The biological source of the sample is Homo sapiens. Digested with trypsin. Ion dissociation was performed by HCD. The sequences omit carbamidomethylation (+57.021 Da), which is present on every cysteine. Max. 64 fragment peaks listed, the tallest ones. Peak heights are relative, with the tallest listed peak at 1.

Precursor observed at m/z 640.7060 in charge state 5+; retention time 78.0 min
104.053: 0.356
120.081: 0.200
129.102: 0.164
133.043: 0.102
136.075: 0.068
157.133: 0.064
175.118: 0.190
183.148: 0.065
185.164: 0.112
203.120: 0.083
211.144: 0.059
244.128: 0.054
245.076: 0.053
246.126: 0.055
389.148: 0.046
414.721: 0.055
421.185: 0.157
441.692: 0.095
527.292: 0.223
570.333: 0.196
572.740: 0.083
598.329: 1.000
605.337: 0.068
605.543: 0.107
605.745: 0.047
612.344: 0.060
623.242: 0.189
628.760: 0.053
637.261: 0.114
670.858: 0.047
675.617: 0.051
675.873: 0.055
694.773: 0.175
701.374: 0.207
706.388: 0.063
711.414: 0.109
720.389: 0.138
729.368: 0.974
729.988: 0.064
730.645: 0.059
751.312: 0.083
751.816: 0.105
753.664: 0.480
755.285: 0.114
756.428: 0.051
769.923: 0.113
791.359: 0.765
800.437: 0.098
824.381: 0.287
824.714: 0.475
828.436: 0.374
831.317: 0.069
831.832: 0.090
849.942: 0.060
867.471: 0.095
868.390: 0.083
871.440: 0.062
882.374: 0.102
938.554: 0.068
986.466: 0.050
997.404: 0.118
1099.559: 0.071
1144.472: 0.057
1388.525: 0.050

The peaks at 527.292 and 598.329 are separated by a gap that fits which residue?
Subtraction gives 71.037, which matches the residue mass of alanine (A) (71.037).

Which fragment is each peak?
175.118 is y1, 421.185 is y3, 623.242 is y5, 882.374 is y7, 441.692 is y7++, 997.404 is y8, 1144.472 is y9, 572.740 is y9++, 637.261 is y10++, 694.773 is y11++, 751.312 is y12++, 729.988 is y18+++, 753.664 is y19+++, 791.359 is y20+++, 824.381 is y21+++, 527.292 is b5, 598.329 is b6, 729.368 is b7, 828.436 is b8, 414.721 is b8++, 670.858 is b13++, 720.389 is b14++, 769.923 is b15++, 849.942 is b16++, 570.333 is a6, 701.374 is a7, 800.437 is a8, 244.128 is int. DK, 245.076 is int. DE, 389.148 is int. CID, 104.053 is immonium M, 120.081 is immonium F, 133.043 is immonium C(cam), 751.816 is y12++ iso1, 824.714 is y21+++ iso1

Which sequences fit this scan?
RLEAGAMVLADRGVVCIDEFDKMSDMDR
Confidence: near certain, 99%

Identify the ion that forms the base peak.
m/z: 598.329 | Ion: b6 | Description: the first 6 residues (RLEAGA), charge 1+

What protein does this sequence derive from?
DNA replication licensing factor MCM3 (MCM3, P25205), residues 392 to 419.

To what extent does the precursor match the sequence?
Using the theoretical m/z of 640.7059, one obtains an error of +0.2 ppm.